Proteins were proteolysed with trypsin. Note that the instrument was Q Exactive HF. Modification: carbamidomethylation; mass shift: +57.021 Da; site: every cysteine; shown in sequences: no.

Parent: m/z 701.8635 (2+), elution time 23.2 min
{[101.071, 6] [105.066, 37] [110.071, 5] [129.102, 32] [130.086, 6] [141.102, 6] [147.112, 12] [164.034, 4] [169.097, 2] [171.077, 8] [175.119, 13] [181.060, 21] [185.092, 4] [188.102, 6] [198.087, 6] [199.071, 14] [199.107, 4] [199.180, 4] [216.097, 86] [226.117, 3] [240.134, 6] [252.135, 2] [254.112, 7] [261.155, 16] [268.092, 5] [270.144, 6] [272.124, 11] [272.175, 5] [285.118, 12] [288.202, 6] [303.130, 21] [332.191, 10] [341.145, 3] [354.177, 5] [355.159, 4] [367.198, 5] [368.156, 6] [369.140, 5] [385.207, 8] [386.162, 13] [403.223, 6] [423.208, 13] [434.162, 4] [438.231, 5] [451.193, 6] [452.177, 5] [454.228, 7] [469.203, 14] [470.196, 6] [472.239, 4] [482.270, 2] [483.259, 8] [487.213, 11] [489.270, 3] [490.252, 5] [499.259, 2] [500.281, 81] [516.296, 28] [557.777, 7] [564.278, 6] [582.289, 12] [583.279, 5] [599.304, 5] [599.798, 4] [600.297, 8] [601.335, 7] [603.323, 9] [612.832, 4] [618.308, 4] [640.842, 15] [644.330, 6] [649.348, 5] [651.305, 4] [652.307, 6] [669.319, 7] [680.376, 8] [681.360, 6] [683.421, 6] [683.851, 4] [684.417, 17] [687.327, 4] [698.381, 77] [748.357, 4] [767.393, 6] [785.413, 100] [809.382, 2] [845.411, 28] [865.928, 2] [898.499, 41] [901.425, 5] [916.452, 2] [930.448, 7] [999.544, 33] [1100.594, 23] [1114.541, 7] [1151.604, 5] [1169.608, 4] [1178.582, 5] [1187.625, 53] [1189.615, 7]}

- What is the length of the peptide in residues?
  The peptide has 14 residues.

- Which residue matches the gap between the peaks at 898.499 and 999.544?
  Delta = 101.045; match: threonine (T) (residue mass 101.048).

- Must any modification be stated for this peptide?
  No, there is none to report.

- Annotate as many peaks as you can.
  imm(Q) (101.07), y1-H2O+ (129.10), y1-NH3+ (130.09), internal PA-CO (141.10), y1+ (147.11), internal PA (169.10), internal SP (185.09), a2+ (188.10), b2-H2O+ (198.09), b2-NH3+ (199.07), internal PT (199.11), b2+ (216.10), internal PAA (240.13), internal TPA-H2O (252.14), y2+ (261.16), internal TPA (270.14), b3-H2O+ (285.12), b3+ (303.13), y3+ (332.19), internal PAAN (354.18), internal PTPA (367.20), b4-H2O+ (386.16), internal PTPAA (438.23), y5-NH3+ (483.26), b5-H2O+ (487.21), y5+ (500.28), b6-H2O+ (600.30), y6+ (601.34), b6+ (618.31), y7-H2O+ (680.38), y7-NH3+ (681.36), b7-H2O+ (687.33), y7+ (698.38), y8+ (785.41), y9+ (898.50), y10+ (999.54), y11+ (1100.59), y12-H2O+ (1169.61), y12+ (1187.63)

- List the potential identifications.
  SQSTTLSPTPAANK (0.99)
Apparently also in the isolation window: VSTPTAPPTSSSNR, 2+, precursor 701.35. Ions: y1+ (175.12), b4+ (385.21), y6+ (651.31), y7+ (748.36), y8+ (845.41), y9+ (916.45), y11+ (1114.54)